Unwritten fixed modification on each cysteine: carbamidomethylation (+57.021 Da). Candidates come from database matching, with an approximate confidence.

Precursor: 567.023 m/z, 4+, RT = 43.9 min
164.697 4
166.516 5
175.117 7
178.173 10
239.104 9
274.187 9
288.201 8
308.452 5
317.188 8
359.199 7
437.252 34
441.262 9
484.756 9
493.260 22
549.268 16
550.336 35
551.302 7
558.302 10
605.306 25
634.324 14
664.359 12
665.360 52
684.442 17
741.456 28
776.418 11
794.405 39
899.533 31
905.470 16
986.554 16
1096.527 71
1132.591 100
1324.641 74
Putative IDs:
* LKDAHSSLDELDM(ox)EDLYVR (confident)
Mods: oxidation on M13 | Formula: C96H153N25O36S | Theoretical neutral mass: 2264.0631 Da | Intensity explained: 50% | Backbone bonds with an ion: 9 of 18 | Observed mass: 2264.063 Da
Labelled peaks:
1324.641 b12
1096.527 b10
665.360 y5
794.405 y6
550.336 y4
437.252 y3
605.306 b11^2
634.324 b6-H2O
274.187 y2
175.117 y1

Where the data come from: Species: Drosophila melanogaster. Experimental condition: strain: S2 cells; material: nuclear extract; extract: immunoprecipitation eluate. Digestion enzyme: trypsin. Tandem mass spectra were obtained on Orbitrap Fusion Lumos.